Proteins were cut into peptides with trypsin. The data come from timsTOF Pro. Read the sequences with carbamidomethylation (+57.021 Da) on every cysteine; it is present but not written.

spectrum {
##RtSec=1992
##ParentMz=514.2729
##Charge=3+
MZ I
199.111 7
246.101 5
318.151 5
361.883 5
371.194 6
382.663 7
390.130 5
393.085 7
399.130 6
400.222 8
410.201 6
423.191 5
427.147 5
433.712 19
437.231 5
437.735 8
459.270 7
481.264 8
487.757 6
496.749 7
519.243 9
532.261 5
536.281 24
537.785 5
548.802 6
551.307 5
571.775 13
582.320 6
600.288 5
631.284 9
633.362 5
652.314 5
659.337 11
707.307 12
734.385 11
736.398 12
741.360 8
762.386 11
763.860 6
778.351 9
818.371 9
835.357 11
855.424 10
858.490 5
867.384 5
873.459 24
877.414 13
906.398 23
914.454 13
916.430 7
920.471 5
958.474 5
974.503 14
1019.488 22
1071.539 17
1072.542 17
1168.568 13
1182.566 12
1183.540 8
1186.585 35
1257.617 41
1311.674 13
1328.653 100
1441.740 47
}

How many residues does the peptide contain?
15 amino acid residues.

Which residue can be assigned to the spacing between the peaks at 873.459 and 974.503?
The residue mass of threonine (T) is 101.048, which matches the gap of 101.044.

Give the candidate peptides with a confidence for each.
VLAADPTHGQAGIYK
Confidence: 0.99

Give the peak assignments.
736.398 y7, 873.459 y8, 437.231 y8++, 974.503 y9, 487.757 y9++, 536.281 y10++, 1186.585 y11, 1257.617 y12, 1328.653 y13, 1441.740 y14, 1168.568 y11-H2O, 371.194 internal-LAAD